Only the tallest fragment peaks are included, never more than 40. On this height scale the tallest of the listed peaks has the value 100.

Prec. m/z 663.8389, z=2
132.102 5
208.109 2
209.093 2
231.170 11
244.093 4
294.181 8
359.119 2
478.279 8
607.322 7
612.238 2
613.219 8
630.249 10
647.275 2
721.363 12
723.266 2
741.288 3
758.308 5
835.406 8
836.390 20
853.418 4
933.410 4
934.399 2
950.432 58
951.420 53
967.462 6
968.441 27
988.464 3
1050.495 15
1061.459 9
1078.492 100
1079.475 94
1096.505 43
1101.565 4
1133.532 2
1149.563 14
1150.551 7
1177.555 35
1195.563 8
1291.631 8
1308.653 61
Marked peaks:
132.102 y1
208.109 b2-H2O
209.093 b2-NH3
231.170 y2
244.093 int(EN)
359.119 int(END)
478.279 b4-NH3
607.322 b5-NH3
721.363 b6-NH3
835.406 b7-H2O
836.390 b7-NH3
853.418 b7
950.432 b8-H2O
951.420 b8-NH3
968.441 b8
988.464 y8
1078.492 b9-H2O
1079.475 b9-NH3
1096.505 b9
1101.565 y9
1177.555 b10-H2O
1195.563 b10
Putative IDs:
* QPIRENDDQVL, probability 0.99
PTMs: none
Chemical formula: C55H91N17O21
Theoretical neutral mass: 1325.6575 Da
Precursor error: +4.3 ppm
Share of listed intensity explained: 75%
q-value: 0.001
Protein: DmX-like protein 1 (DMXL1, Q9Y485)
Protein's organism: Homo sapiens
Stretches of unproven order: Q1-P2, R4-D7

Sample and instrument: In terms of species, the sample is from Homo sapiens. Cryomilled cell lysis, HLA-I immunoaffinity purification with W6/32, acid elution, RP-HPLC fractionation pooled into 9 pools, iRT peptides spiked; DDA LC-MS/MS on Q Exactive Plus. Sample conditions: strain: C1R.B*35:01; material: B-lymphoblastoid cells; genotype: transfected with HLA-B*35:01; treatment: uninfected; extract: HLA class I peptides immunopurified with W6/32 antibody; fraction: pool 3. No enzymatic digestion preceded the measurement of these peptides.